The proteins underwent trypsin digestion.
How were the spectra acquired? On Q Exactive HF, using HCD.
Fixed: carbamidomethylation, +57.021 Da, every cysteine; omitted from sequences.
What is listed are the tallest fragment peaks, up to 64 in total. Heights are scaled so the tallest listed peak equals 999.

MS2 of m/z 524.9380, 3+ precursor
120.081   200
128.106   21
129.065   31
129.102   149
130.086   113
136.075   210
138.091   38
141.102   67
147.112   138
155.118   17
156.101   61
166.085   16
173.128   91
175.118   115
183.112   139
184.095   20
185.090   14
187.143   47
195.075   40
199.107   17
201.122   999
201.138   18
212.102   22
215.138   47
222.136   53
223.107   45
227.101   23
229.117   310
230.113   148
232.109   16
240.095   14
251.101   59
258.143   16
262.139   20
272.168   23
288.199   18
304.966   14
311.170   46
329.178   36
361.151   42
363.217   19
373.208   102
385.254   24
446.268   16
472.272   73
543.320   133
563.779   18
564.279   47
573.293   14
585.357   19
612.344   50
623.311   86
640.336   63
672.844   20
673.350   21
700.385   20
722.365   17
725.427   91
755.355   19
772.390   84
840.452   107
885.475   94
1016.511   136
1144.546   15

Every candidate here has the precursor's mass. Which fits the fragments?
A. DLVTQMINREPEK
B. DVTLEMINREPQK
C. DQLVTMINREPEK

A = DLVTQMINREPEK. Matching b and y ions: 8 for A, 2 for B and 5 for C.

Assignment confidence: high, 99%
Assigned peaks:
  129.10 y1-H2O
  130.09 y1-NH3
  147.11 y1
  199.11 int(EP-CO)
  201.12 a2
  212.10 int(TQ-H2O)
  227.10 int(EP)
  229.12 b2
  230.11 int(TQ)
  258.14 y2-H2O
  311.17 int(VTQ-H2O)
  329.18 int(VTQ)
  361.15 int(TQM)
  373.21 y3
  563.78 y9-H2O 2+
  564.28 y9-NH3 2+
  623.31 y10 2+
  640.34 y5-H2O
  672.84 y11 2+
  673.35 y11 2+ iso1
  755.36 y6-NH3
  772.39 y6
  885.48 y7
  1016.51 y8